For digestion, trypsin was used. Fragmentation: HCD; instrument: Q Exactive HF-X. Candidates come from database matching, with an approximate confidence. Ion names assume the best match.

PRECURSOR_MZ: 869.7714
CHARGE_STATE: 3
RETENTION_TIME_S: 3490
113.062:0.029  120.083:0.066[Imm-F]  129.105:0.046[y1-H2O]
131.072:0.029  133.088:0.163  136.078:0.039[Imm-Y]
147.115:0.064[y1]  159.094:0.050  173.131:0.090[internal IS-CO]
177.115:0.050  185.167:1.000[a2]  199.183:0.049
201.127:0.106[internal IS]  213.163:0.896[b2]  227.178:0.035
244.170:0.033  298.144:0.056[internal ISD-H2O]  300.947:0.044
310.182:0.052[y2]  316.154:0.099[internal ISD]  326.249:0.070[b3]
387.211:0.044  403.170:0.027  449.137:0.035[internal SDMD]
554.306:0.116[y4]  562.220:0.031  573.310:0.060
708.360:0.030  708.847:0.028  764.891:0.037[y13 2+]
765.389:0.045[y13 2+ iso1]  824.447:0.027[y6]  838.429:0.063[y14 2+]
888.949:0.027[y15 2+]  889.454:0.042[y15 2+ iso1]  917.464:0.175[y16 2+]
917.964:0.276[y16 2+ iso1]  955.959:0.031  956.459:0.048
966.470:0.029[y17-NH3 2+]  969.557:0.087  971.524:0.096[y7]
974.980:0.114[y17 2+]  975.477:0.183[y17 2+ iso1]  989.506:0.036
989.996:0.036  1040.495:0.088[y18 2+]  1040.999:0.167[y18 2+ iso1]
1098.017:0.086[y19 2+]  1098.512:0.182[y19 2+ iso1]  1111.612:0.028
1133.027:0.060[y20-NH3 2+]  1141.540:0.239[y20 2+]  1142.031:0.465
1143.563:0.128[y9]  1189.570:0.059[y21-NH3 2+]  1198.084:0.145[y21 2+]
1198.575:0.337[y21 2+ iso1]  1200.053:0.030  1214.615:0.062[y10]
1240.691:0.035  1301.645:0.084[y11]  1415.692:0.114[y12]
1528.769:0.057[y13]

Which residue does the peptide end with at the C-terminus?
Lysine, symbol K.

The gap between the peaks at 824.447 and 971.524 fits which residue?
The gap comes to 147.077. The residue that fits is phenylalanine (F), residue mass 147.068.

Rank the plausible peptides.
LVISDMDGTFLNSAGDFNRPFYK [high, 99%]